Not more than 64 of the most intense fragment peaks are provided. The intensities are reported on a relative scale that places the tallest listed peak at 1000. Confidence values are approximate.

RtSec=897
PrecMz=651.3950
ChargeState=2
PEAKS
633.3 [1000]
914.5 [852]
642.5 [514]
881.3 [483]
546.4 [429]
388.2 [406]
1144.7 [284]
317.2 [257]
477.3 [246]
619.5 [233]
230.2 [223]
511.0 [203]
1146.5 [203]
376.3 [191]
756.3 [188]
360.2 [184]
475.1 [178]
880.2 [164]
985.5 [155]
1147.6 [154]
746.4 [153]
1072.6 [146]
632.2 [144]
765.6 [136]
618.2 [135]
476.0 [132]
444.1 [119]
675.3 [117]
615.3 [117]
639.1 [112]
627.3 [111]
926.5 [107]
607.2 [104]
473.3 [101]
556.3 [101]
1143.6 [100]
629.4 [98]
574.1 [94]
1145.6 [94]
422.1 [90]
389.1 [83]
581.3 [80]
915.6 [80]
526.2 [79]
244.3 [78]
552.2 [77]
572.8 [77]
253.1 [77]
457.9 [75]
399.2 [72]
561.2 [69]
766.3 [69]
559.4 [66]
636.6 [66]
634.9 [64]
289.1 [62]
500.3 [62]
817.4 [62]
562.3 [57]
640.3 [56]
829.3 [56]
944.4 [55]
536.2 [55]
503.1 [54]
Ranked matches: {"(tmt)-SAPAAEK(ac)K(tmt)": "99%"}
Modifications: a TMT 6/10/11-plex tag on the N-terminus, acetylation on K7 and a TMT 6/10/11-plex tag on K8; Error: -0.2 ppm; Matched intensity: 39%; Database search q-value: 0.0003; Species: Homo sapiens
Peak identities: 376.3 [y1], 546.4 [y2], 675.3 [y3], 746.4 [y4], 817.4 [y5], 914.5 [y6], 457.9 [y6^2+], 985.5 [y7], 317.2 [b1], 388.2 [b2], 556.3 [b4], 627.3 [b5], 756.3 [b6], 926.5 [b7], 289.1 [a1], 360.2 [a2], 642.5 [p-H2O^2+], 389.1 [b2 isotope], 915.6 [y6 isotope]

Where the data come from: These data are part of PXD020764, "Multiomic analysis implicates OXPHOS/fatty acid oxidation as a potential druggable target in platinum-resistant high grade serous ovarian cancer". Sample source (organism): Homo sapiens. Conditions of this sample: material: cells; health: high grade serous ovarian cancer; extract: acetyl-lysine peptide enrichment (acetylome); multiplexed conditions: cell line pairs (platinum-sensitive and resistant), carboplatin 8 h, 24 h or vehicle, plus bridge channel. Digested with trypsin. Fragmentation: CID; instrument: Orbitrap Fusion. Low-resolution MS/MS; allow 0.5 m/z on fragment masses.